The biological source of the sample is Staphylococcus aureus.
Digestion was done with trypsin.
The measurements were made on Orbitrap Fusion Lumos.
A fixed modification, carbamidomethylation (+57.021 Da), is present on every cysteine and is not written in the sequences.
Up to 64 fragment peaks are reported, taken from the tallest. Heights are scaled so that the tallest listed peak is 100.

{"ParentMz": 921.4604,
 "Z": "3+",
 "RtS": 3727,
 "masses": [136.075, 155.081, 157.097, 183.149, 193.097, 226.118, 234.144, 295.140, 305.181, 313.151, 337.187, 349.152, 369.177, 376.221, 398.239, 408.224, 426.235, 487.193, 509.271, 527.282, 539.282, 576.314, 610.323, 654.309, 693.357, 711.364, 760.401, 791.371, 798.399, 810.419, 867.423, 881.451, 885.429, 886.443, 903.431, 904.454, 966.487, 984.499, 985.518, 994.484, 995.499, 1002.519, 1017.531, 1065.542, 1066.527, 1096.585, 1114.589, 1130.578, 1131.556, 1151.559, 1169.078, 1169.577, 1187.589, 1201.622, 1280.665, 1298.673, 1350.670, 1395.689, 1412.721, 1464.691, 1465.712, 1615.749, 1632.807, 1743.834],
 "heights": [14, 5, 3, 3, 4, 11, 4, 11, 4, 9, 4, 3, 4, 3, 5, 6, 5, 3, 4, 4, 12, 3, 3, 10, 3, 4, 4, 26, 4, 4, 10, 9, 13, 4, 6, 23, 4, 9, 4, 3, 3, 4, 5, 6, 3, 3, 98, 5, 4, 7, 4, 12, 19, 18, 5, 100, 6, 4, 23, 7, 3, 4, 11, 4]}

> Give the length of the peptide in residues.
Residues: 27.

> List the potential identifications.
1. PGASITTTSSVQGYNPSPILHDYAASK (prob. 0.99)

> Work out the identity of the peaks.
136.075 Imm-Y; 155.081 b2; 226.118 b3; 234.144 y2; 295.140 b4-H2O; 305.181 y3; 313.151 b4; 349.152 int QGY; 376.221 y4; 398.239 a5; 408.224 b5-H2O; 426.235 b5; 487.193 int HDYA; 509.271 y9 2+; 527.282 b6; 539.282 y5; 576.314 int PILHD; 610.323 b7-H2O; 654.309 y6; 711.364 b8-H2O; 791.371 y7; 798.399 b9-H2O; 885.429 b10-H2O; 886.443 y8-H2O; 903.431 b10; 904.454 y8; 984.499 b11-H2O; 1002.519 b11; 1017.531 y9; 1096.585 y10-H2O; 1114.589 y10; 1130.578 b12; 1169.078 y22 2+; 1169.577 b13-H2O; 1187.589 b13; 1201.622 y11; 1280.665 y12-H2O; 1298.673 y12; 1350.670 b14; 1395.689 y13-NH3; 1412.721 y13; 1464.691 b15; 1615.749 y15-NH3; 1632.807 y15; 1743.834 y16-NH3

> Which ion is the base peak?
The ion y12 accounts for m/z 1298.673: the last 12 residues (PSPILHDYAASK), charge 1+.

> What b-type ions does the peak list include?
b2, b3, b4, b5, b6, b10, b11, b12, b13, b14 and b15.